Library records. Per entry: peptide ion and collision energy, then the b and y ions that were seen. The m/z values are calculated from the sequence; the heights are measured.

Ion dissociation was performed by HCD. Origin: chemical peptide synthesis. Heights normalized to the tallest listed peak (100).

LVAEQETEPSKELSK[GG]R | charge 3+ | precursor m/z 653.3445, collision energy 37
175.119[15] y1
213.160[25] b2
284.197[3] b3
504.289[13] y3
529.801[20] y8++
617.373[16] y4
644.846[4] y10++
709.368[9] y11++
746.416[25] y5
773.397[9] y12++
837.918[6] y13++
873.437[22] y14++
874.510[10] y6
961.543[15] y7
1058.595[100] y8
1187.638[15] y9
1288.686[18] y10
1417.728[6] y11

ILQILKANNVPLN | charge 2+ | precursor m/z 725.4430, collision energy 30
133.061[6] y1
227.175[10] b2
246.145[10] y2
343.198[100] y3
355.234[28] b3
442.266[4] y4
468.318[14] b4
504.814[6] b9++
554.348[2] b10++
581.402[7] b5
709.497[2] b6
780.534[4] b7
869.484[4] y8
894.577[3] b8
982.568[5] y9
1008.620[10] b9
1095.652[3] y10
1107.688[19] b10

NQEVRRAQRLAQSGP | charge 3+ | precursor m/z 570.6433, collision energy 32
116.071[100] y1
173.092[70] y2
243.109[10] b2
260.124[20] y3
392.215[10] b6++
542.305[10] y10++
569.813[10] b9++
661.874[20] b11++
725.903[40] b12++
797.930[20] b14++
798.440[10] y14++

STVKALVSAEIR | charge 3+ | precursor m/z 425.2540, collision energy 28
175.119[8] y1
189.087[8] b2
244.645[2] y4++
288.161[7] y5++
288.203[27] y2
337.695[1] y6++
416.250[3] b4
417.246[35] y3
487.287[14] b5
488.283[34] y4
493.803[5] y9++
543.338[5] y10++
575.315[100] y5
593.861[1] y11++
600.372[49] b6
674.383[7] y6
699.440[8] b7
786.472[1] b8
787.467[3] y7
858.504[6] y8

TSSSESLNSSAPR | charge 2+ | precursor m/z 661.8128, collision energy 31
175.119[17] y1
189.087[30] b2
272.172[45] y2
343.209[19] y3
430.241[27] y4
492.194[4] b5
517.273[48] y5
631.316[100] y6
744.400[49] y7
831.432[92] y8
960.474[37] y9
1047.506[42] y10
1134.539[42] y11

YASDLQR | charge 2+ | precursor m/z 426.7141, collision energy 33
175.119[16] y1
235.108[19] b2
303.178[7] y2
416.262[41] y3
531.289[12] y4
618.321[100] y5
689.358[60] y6

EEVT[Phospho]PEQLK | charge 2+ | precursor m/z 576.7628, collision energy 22
147.113[13] y1
259.092[30] b2
260.197[14] y2
307.679[1] y5++
358.161[10] b3
388.255[8] y3
398.186[6] y6++
447.720[53] y7++
512.242[4] y8++
517.298[4] y4
539.175[5] b4
614.351[100] y5
795.365[70] y6
894.433[34] y7

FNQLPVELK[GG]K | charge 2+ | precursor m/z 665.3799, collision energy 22
147.113[4] y1
262.119[8] b2
389.251[3] y2
390.177[31] b3
414.253[1] y6++
502.335[3] y3
503.261[32] b4
534.824[6] y8++
591.846[4] y9++
631.377[3] y4
699.382[2] b6
730.446[2] y5
827.499[100] y6
940.583[18] y7
1068.641[7] y8
1183.647[4] b9

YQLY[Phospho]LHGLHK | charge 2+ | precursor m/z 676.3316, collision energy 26
147.113[38] y1
284.172[18] y2
292.129[86] b2
405.213[19] b3
454.277[26] y4
530.771[33] y8++
591.336[23] y5
594.800[19] y9++
603.279[13] b9++
648.243[26] b4
704.420[19] y6
761.327[8] b5
898.386[16] b6
947.450[43] y7
955.407[3] b7
1060.534[100] y8
1068.491[9] b8
1205.550[8] b9

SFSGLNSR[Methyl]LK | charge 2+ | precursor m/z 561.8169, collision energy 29
147.113[4] y1
235.108[46] b2
260.197[3] y2
316.198[1] y5++
322.140[10] b3
372.740[4] y6++
379.161[5] b4
401.251[18] y7++
430.314[2] y3
444.767[100] y8++
492.245[2] b5
517.346[12] y4
518.301[21] y9++
631.389[42] y5
744.473[13] y6
801.494[38] y7
863.437[3] b8
888.526[98] y8
976.521[3] b9

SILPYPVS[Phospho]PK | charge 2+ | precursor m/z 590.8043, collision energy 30
147.113[4] y1
201.123[74] b2
244.166[6] y2
314.207[13] b3
385.678[3] y6++
411.164[2] y3
434.204[40] y7++
490.746[23] y8++
607.285[47] y5
770.348[8] y6
867.401[100] y7
980.485[16] y8

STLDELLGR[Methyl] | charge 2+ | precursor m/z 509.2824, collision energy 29
189.087[33] b2
189.135[6] y1
246.156[23] y2
302.171[1] b3
359.240[30] y3
415.243[4] y7++
417.198[6] b4
472.324[34] y4
546.241[2] b5
601.367[44] y5
659.325[1] b6
716.394[100] y6
829.478[68] y7
930.525[1] y8

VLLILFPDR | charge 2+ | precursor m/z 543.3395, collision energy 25
175.119[4] y1
213.160[66] b2
324.179[1] y5++
326.244[59] b3
380.721[3] y6++
387.199[20] y3
437.263[10] y7++
439.328[26] b4
493.805[2] y8++
534.267[66] y4
552.412[8] b5
647.351[100] y5
699.480[2] b6
760.435[55] y6
873.519[59] y7
986.603[3] y8

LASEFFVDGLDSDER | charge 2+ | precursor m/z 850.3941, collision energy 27
175.119[5] y1
185.128[18] b2
272.160[11] b3
304.162[21] y2
401.203[15] b4
419.188[3] y3
506.221[15] y4
548.271[15] b5
576.762[1] y10++
621.247[24] y5
650.296[8] y11++
695.340[12] b6
734.332[8] y6
758.334[4] y13++
791.353[57] y7
793.852[1] y14++
794.408[7] b7
906.380[100] y8
909.435[6] b8
966.457[2] b9
1005.448[74] y9
1079.541[2] b10
1152.517[73] y10
1299.585[33] y11
1428.628[5] y12
1515.660[9] y13
1586.697[1] y14